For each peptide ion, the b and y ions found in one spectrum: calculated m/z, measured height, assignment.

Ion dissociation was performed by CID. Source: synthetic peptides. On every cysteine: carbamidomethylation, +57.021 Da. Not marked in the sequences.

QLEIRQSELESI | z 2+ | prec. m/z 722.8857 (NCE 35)
* mz: 219.134, height: 11, annotation: y(2)
* mz: 242.150, height: 5, annotation: b(2)
* mz: 348.177, height: 9, annotation: y(3)
* mz: 371.193, height: 7, annotation: b(3)
* mz: 461.261, height: 14, annotation: y(4)
* mz: 484.277, height: 11, annotation: b(4)
* mz: 492.759, height: 9, annotation: b(8)^2
* mz: 537.793, height: 2, annotation: y(9)^2
* mz: 549.301, height: 16, annotation: b(9)^2
* mz: 590.303, height: 11, annotation: y(5)
* mz: 613.822, height: 91, annotation: b(10)^2
* mz: 640.378, height: 11, annotation: b(5)
* mz: 657.338, height: 100, annotation: b(11)^2
* mz: 658.856, height: 2, annotation: y(11)^2
* mz: 677.335, height: 9, annotation: y(6)
* mz: 768.436, height: 5, annotation: b(6)
* mz: 805.394, height: 5, annotation: y(7)
* mz: 855.468, height: 9, annotation: b(7)
* mz: 961.495, height: 11, annotation: y(8)
* mz: 984.511, height: 25, annotation: b(8)
* mz: 1074.579, height: 9, annotation: y(9)
* mz: 1097.595, height: 30, annotation: b(9)
* mz: 1203.622, height: 9, annotation: y(10)
* mz: 1226.638, height: 14, annotation: b(10)

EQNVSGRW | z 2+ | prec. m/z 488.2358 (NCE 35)
* mz: 205.097, height: 13, annotation: y(1)
* mz: 258.108, height: 5, annotation: b(2)
* mz: 359.685, height: 3, annotation: y(6)^2
* mz: 361.198, height: 3, annotation: y(2)
* mz: 372.151, height: 5, annotation: b(3)
* mz: 386.191, height: 7, annotation: b(7)^2
* mz: 418.220, height: 24, annotation: y(3)
* mz: 423.714, height: 3, annotation: y(7)^2
* mz: 471.220, height: 20, annotation: b(4)
* mz: 505.252, height: 100, annotation: y(4)
* mz: 558.252, height: 5, annotation: b(5)
* mz: 604.320, height: 9, annotation: y(5)
* mz: 718.363, height: 10, annotation: y(6)
* mz: 771.374, height: 12, annotation: b(7)

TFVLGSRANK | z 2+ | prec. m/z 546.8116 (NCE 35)
* mz: 249.123, height: 74, annotation: b(2)
* mz: 261.156, height: 3, annotation: y(2)
* mz: 316.677, height: 2, annotation: y(6)^2
* mz: 332.193, height: 3, annotation: y(3)
* mz: 348.192, height: 52, annotation: b(3)
* mz: 373.219, height: 9, annotation: y(7)^2
* mz: 416.737, height: 2, annotation: b(8)^2
* mz: 422.754, height: 68, annotation: y(8)^2
* mz: 461.276, height: 8, annotation: b(4)
* mz: 488.294, height: 5, annotation: y(4)
* mz: 496.288, height: 13, annotation: y(9)^2
* mz: 518.297, height: 4, annotation: b(5)
* mz: 575.326, height: 12, annotation: y(5)
* mz: 632.347, height: 100, annotation: y(6)
* mz: 745.432, height: 86, annotation: y(7)
* mz: 761.430, height: 5, annotation: b(7)
* mz: 832.468, height: 6, annotation: b(8)
* mz: 844.500, height: 45, annotation: y(8)
* mz: 946.510, height: 10, annotation: b(9)

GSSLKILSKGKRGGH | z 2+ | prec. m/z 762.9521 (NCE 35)
* mz: 232.093, height: 6, annotation: b(3)
* mz: 270.120, height: 3, annotation: y(3)
* mz: 345.177, height: 6, annotation: b(4)
* mz: 350.224, height: 6, annotation: b(7)^2
* mz: 370.220, height: 3, annotation: y(7)^2
* mz: 413.736, height: 6, annotation: y(8)^2
* mz: 426.221, height: 11, annotation: y(4)
* mz: 473.272, height: 3, annotation: b(5)
* mz: 526.820, height: 11, annotation: y(10)^2
* mz: 554.316, height: 17, annotation: y(5)
* mz: 586.356, height: 58, annotation: b(6)
* mz: 590.867, height: 28, annotation: y(11)^2
* mz: 611.337, height: 100, annotation: y(6)
* mz: 628.396, height: 8, annotation: b(12)^2
* mz: 647.409, height: 6, annotation: y(12)^2
* mz: 685.417, height: 75, annotation: b(14)^2
* mz: 690.925, height: 25, annotation: y(13)^2
* mz: 699.440, height: 42, annotation: b(7)
* mz: 734.441, height: 19, annotation: y(14)^2
* mz: 739.432, height: 39, annotation: y(7)
* mz: 786.472, height: 22, annotation: b(8)
* mz: 826.464, height: 89, annotation: y(8)
* mz: 914.567, height: 22, annotation: b(9)
* mz: 939.548, height: 89, annotation: y(9)
* mz: 971.588, height: 14, annotation: b(10)
* mz: 1052.632, height: 75, annotation: y(10)
* mz: 1099.683, height: 8, annotation: b(11)
* mz: 1180.727, height: 11, annotation: y(11)
* mz: 1255.784, height: 8, annotation: b(12)
* mz: 1369.827, height: 6, annotation: b(14)

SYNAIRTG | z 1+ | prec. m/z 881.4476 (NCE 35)
* mz: 251.103, height: 3, annotation: b(2)
* mz: 333.188, height: 4, annotation: y(3)
* mz: 365.146, height: 16, annotation: b(3)
* mz: 436.183, height: 76, annotation: b(4)
* mz: 446.272, height: 5, annotation: y(4)
* mz: 517.309, height: 8, annotation: y(5)
* mz: 549.267, height: 14, annotation: b(5)
* mz: 631.352, height: 7, annotation: y(6)
* mz: 705.368, height: 100, annotation: b(6)
* mz: 794.416, height: 3, annotation: y(7)
* mz: 806.416, height: 24, annotation: b(7)

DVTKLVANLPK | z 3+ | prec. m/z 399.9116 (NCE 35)
* mz: 215.103, height: 11, annotation: b(2)
* mz: 244.166, height: 2, annotation: y(2)
* mz: 271.668, height: 2, annotation: y(5)^2
* mz: 328.703, height: 2, annotation: b(6)^2
* mz: 357.250, height: 1, annotation: y(3)
* mz: 364.221, height: 2, annotation: b(7)^2
* mz: 471.293, height: 4, annotation: y(4)
* mz: 492.316, height: 100, annotation: y(9)^2
* mz: 542.330, height: 7, annotation: y(5)
* mz: 557.329, height: 2, annotation: b(5)

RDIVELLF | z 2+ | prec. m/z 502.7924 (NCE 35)
* mz: 166.086, height: 18, annotation: y(1)
* mz: 279.170, height: 12, annotation: y(2)
* mz: 363.711, height: 10, annotation: b(6)^2
* mz: 385.219, height: 1, annotation: b(3)
* mz: 392.254, height: 4, annotation: y(3)
* mz: 420.253, height: 100, annotation: b(7)^2
* mz: 484.288, height: 9, annotation: b(4)
* mz: 521.297, height: 4, annotation: y(4)
* mz: 613.330, height: 5, annotation: b(5)
* mz: 726.414, height: 30, annotation: b(6)
* mz: 839.499, height: 54, annotation: b(7)

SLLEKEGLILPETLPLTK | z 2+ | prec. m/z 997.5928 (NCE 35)
* mz: 314.207, height: 1, annotation: b(3)
* mz: 443.250, height: 4, annotation: b(4)
* mz: 458.297, height: 31, annotation: y(4)
* mz: 571.345, height: 7, annotation: b(5)
* mz: 619.392, height: 2, annotation: y(11)^2
* mz: 672.429, height: 8, annotation: y(6)
* mz: 700.388, height: 15, annotation: b(6)
* mz: 757.409, height: 4, annotation: b(7)
* mz: 768.948, height: 1, annotation: b(14)^2
* mz: 776.471, height: 14, annotation: y(14)^2
* mz: 801.472, height: 2, annotation: y(7)
* mz: 840.993, height: 2, annotation: y(15)^2
* mz: 870.493, height: 19, annotation: b(8)
* mz: 897.535, height: 12, annotation: y(16)^2
* mz: 898.524, height: 100, annotation: y(8)
* mz: 924.540, height: 2, annotation: b(17)^2
* mz: 954.077, height: 3, annotation: y(17)^2
* mz: 983.577, height: 26, annotation: b(9)
* mz: 1011.608, height: 53, annotation: y(9)
* mz: 1096.661, height: 51, annotation: b(10)
* mz: 1124.693, height: 44, annotation: y(10)
* mz: 1193.714, height: 2, annotation: b(11)
* mz: 1237.777, height: 9, annotation: y(11)
* mz: 1294.798, height: 35, annotation: y(12)
* mz: 1322.757, height: 4, annotation: b(12)
* mz: 1423.804, height: 25, annotation: b(13)
* mz: 1536.888, height: 18, annotation: b(14)
* mz: 1551.936, height: 3, annotation: y(14)
* mz: 1747.025, height: 2, annotation: b(16)